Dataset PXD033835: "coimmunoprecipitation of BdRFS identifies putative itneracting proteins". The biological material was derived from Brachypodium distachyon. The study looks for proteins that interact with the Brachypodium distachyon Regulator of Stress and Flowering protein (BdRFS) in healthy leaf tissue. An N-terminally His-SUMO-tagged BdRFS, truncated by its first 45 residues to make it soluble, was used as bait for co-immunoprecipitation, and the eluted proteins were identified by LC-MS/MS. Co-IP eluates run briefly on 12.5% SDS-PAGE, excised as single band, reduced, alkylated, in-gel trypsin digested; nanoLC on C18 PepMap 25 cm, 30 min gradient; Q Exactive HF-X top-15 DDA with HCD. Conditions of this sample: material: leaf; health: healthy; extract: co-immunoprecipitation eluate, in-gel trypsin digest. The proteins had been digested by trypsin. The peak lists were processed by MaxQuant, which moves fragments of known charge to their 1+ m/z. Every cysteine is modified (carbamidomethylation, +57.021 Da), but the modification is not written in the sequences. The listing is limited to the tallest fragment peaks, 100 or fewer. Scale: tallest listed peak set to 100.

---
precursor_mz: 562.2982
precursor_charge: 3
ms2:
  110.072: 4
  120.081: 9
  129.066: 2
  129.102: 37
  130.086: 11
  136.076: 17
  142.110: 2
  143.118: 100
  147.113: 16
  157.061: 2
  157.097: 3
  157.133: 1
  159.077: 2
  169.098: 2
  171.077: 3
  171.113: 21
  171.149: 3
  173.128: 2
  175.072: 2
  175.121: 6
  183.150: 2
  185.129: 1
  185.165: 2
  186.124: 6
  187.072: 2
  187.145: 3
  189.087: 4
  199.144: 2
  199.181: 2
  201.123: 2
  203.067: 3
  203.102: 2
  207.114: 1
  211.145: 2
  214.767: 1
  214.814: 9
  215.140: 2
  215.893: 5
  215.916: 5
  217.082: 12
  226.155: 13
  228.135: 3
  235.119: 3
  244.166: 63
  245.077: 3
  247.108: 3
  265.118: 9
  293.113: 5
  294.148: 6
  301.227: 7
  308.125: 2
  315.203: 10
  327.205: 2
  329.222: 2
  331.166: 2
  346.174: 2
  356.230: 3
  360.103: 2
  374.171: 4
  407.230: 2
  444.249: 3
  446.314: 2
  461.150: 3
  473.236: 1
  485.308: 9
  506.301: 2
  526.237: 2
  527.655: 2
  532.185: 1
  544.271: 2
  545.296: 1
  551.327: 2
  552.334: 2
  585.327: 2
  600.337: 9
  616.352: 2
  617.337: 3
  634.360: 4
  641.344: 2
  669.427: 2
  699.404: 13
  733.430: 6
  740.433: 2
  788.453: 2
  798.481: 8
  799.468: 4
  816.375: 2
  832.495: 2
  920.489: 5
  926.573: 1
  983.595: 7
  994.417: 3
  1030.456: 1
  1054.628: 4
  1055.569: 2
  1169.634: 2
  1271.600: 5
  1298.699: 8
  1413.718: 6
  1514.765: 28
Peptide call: GITDEDAGKVVDGLAPK
Match confidence: 0.99
Modifications: none
Elemental formula: C72H121N19O27
Theoretical neutral mass: 1683.8679 Da
Matched intensity: 67%
Bonds covered: 14 of 16
Source protein: Succinate--CoA ligase [ADP-forming] subunit beta, mitochondrial (LOC100835038, I1IBP6)
Taxon: Brachypodium distachyon
Neutral mass: 1683.873 Da
Ion assignments: int. AG at 129.066, y1-H2O at 129.102, y1-NH3 at 130.086, a2 at 143.118, y1 at 147.113, int. LA-CO at 157.133, int. DA-CO at 159.077, int. AP at 169.098, b2 at 171.113, int. VV-CO at 171.149, int. LA at 185.129, int. GK at 186.124, int. DA at 187.072, int. IT-CO at 187.145, int. TD-CO at 189.087, int. VV at 199.144, int. IT at 215.140, int. TD at 217.082, y2-H2O at 226.155, y2 at 244.166, int. DE at 245.077, y3 at 315.203, int. AGKV at 356.230, int. DED at 360.103, int. TDED at 461.150, y5 at 485.308, y12 2+ at 585.327, y6 at 600.337, y13-NH3 2+ at 641.344, y7 at 699.404, y8 at 798.481, y9 at 926.573, y10 at 983.595, y11 at 1054.628, y12 at 1169.634, y13 at 1298.699, y14 at 1413.718, y15 at 1514.765